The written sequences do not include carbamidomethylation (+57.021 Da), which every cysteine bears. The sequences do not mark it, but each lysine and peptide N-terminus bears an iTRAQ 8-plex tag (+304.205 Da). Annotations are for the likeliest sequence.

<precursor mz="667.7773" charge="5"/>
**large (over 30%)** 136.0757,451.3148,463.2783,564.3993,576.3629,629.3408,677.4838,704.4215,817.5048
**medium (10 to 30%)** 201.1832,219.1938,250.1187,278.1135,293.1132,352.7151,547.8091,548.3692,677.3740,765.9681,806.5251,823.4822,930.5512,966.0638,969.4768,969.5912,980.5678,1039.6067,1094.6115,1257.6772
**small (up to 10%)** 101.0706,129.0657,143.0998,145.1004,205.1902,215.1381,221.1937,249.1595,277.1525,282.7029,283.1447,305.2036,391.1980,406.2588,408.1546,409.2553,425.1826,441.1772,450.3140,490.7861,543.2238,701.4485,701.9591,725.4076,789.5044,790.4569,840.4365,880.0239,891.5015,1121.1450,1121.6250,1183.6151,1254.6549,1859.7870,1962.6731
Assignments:
mz,ion
101.0706,immonium Q
136.0757,immonium Y
215.1381,internal-TL
249.1595,internal-IY-CO
250.1187,internal-YN-CO
277.1525,internal-IY
278.1135,internal-YN
282.7029,y2^2
293.1132,internal-YE
391.1980,internal-IYN
406.2588,b1
425.1826,internal-NYF
441.1772,internal-YNY
451.3148,y1
463.2783,b2
548.3692,a3
564.3993,y2
576.3629,b3
677.3740,internal-DEK
677.4838,y3
701.4485,y6^2
701.9591,y6^2 M+1
704.4215,b4
725.4076,internal-EKY
765.9681,y7^2
789.5044,y4-NH3
790.4569,internal-LDEK
806.5251,y4
817.5048,b5
823.4822,y8^2
840.4365,internal-DEKY
880.0239,y9^2
930.5512,y10^2
966.0638,y11^2
969.5912,y5
980.5678,b6
1039.6067,y12^2
1094.6115,b7
1257.6772,b8
Interpretation: TGIQIYNYFATLDEKYEILK
Confidence in the match: near certain, 99%
Could also be: none close
PTMs: only the fixed ones
Chemical formula: C135[13C]21H244N33[15N]3O43
Theoretical neutral mass: 3333.8629 Da
Precursor mass error: -3.8 ppm
Intensity explained: 79%
Backbone bonds with an ion: 19 of 19
Measured neutral mass: 3333.850 Da

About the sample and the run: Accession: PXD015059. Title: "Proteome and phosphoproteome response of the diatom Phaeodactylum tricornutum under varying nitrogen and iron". Taxon: Phaeodactylum tricornutum. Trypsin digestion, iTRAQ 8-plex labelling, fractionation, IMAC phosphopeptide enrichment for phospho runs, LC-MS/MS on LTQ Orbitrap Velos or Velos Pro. Spectrometer: LTQ Orbitrap Velos.